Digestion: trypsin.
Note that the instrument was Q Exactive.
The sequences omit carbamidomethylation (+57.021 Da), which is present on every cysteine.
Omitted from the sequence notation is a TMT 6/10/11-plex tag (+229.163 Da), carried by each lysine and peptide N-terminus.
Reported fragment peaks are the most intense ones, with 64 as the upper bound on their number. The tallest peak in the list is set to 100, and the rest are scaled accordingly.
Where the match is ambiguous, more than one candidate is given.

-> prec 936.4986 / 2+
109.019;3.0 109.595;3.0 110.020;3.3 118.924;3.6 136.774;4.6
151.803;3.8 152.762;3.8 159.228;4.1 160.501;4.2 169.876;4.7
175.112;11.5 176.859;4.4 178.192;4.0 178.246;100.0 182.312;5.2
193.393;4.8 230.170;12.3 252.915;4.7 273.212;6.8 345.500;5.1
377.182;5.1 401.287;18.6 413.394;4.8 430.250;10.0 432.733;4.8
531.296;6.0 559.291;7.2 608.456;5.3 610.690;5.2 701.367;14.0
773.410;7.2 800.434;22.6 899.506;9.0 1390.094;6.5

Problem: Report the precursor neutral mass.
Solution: 1870.983 Da, obtained as 2 × (m/z − 1.00728).

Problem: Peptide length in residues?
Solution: 15 residues long.

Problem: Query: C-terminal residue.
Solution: Arginine, R.

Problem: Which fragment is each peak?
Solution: 401.287 is y3 +LLR; 773.410 is y6 +QED; 430.250 is b2 +AE; 559.291 is b3 +E; 701.367 is b5 +AA; 800.434 is b6 +V; 899.506 is b7 +V; 273.212 is a1; 531.296 is a3; 230.170 is whole tag

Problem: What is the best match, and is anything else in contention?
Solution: AEEAAVVAEQEDLLR - high

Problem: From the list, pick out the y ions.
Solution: y3 and y6.

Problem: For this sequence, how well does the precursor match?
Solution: The m/z should be 936.4992 in theory, so the error is -0.7 ppm.

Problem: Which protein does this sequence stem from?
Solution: Golgin subfamily A member 1 (GOLGA1, Q92805), residues 557 to 571.

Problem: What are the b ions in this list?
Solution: b2, b3, b5, b6 and b7.